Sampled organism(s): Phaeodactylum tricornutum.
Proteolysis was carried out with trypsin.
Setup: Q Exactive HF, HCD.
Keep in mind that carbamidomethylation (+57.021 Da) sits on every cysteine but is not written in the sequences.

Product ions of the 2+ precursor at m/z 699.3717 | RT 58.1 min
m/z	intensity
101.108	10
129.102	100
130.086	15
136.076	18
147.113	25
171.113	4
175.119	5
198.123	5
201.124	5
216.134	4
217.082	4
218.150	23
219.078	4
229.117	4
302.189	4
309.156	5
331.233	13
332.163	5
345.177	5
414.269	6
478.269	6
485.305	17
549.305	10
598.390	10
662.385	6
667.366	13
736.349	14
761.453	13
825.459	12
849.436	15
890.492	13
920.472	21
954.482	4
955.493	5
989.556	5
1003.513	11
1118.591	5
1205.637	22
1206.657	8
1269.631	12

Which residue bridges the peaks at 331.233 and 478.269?
Difference 147.036, in line with methionine (M) with oxidation (residue mass 147.035).

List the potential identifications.
  KSEVEYLAM[+15.9949]LAK	99%

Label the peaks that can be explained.
* 129.102 = y1-H2O
* 147.113 = y1
* 218.150 = y2
* 1205.637 = y11-CH4SO
* 920.472 = b8
* 136.076 = imm Y
* 485.305 = y5-CH4SO
* 849.436 = b7
* 130.086 = y1-NH3
* 736.349 = b6
* 761.453 = y7-CH4SO
* 331.233 = y3
* 890.492 = y8-CH4SO
* 1269.631 = y11
* 825.459 = y7
* 1003.513 = b9-CH4SO
* 598.390 = y6-CH4SO
* 101.108 = a1
* 549.305 = y5
* 414.269 = y4-CH4SO
* 478.269 = y4
* 662.385 = y6
* 332.163 = internal LAM[+15.9949]
* 198.123 = b2-H2O
* 201.124 = y2-NH3
* 345.177 = b3
* 229.117 = internal EV
* 219.078 = internal AM[+15.9949]
* 217.082 = internal SE
* 216.134 = b2